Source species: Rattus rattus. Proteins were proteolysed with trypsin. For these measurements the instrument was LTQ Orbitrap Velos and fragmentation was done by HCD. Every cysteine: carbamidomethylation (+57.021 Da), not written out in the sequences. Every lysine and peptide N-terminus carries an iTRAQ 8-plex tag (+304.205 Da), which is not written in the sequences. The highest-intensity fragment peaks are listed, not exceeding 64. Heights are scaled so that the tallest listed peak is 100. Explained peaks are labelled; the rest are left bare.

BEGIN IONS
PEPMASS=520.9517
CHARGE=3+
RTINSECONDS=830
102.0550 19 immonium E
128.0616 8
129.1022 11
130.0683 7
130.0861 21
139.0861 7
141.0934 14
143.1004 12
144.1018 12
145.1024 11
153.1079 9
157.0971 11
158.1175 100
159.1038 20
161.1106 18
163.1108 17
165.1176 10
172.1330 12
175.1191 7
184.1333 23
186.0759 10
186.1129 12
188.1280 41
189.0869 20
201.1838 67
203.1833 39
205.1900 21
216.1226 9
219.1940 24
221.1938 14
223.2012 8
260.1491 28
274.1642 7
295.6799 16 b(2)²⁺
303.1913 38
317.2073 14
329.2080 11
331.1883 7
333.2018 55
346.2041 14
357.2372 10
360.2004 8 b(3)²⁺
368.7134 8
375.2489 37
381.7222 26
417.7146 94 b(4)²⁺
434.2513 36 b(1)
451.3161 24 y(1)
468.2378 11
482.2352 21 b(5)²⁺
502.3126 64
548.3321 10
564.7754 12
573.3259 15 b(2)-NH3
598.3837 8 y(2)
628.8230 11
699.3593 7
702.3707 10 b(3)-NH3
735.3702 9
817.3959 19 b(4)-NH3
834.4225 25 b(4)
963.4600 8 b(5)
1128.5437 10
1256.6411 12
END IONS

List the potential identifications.
* EREDEFK, 99%

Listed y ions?
y1 and y2.